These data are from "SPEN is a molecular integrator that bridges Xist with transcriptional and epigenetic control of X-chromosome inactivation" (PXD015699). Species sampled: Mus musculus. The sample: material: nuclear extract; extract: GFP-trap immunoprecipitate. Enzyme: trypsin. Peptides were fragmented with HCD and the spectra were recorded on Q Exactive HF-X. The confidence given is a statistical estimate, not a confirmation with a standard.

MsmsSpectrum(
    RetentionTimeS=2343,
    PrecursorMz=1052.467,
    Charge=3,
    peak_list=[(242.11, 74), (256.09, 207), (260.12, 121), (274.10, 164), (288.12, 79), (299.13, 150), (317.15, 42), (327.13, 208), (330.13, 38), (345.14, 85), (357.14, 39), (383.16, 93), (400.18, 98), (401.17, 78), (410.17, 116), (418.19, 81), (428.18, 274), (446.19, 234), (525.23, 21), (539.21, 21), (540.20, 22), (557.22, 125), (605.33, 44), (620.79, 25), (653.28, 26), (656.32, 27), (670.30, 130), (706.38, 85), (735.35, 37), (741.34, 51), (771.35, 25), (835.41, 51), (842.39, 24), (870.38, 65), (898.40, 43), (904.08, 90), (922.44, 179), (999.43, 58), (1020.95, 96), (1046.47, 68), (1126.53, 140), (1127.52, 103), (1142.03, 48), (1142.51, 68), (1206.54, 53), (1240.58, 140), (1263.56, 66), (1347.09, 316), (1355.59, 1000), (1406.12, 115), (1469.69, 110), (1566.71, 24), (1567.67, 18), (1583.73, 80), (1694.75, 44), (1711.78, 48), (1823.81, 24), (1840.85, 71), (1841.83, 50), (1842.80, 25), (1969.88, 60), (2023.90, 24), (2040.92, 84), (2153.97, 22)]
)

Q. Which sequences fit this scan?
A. GESATPSNEEIAEEQNGTANGFSETNSKEK, probability 0.99

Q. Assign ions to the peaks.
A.
605.33 → y5
706.38 → y6
835.41 → y7
922.44 → y8
1126.53 → y10
1240.58 → y11
620.79 → y11^2+
656.32 → y12^2+
1469.69 → y14
735.35 → y14^2+
1583.73 → y15
1711.78 → y16
1840.85 → y17
1969.88 → y18
2040.92 → y19
1020.95 → y19^2+
2153.97 → y20
1142.03 → y21^2+
1206.54 → y22^2+
1263.56 → y23^2+
1355.59 → y25^2+
1406.12 → y26^2+
274.10 → b3
345.14 → b4
446.19 → b5
1566.71 → y15-NH3
1694.75 → y16-NH3
1823.81 → y17-NH3
2023.90 → y19-NH3
1347.09 → y25-NH3^2+
256.09 → b3-H2O
327.13 → b4-H2O
428.18 → b5-H2O
525.23 → b6-H2O
317.15 → a4
418.19 → a5
1046.47 → p-H2O^3+
242.11 → internal-SAT-H2O
260.12 → internal-SAT
288.12 → internal-ESA
299.13 → internal-PSN
330.13 → internal-AEE
400.18 → internal-TPSN
557.22 → internal-PSNEE
670.30 → internal-PSNEEI

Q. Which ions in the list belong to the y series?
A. y5, y6, y7, y8, y10, y11, y12, y14, y15, y16, y17, y18, y19, y20, y21, y22, y23, y25 and y26.

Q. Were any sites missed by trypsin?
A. Cleavage was missed after K28, for a total of 1.

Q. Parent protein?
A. Polycomb protein Suz12 (Suz12, Q80U70), residues 693 to 722.

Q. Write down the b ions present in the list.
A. b3, b4 and b5.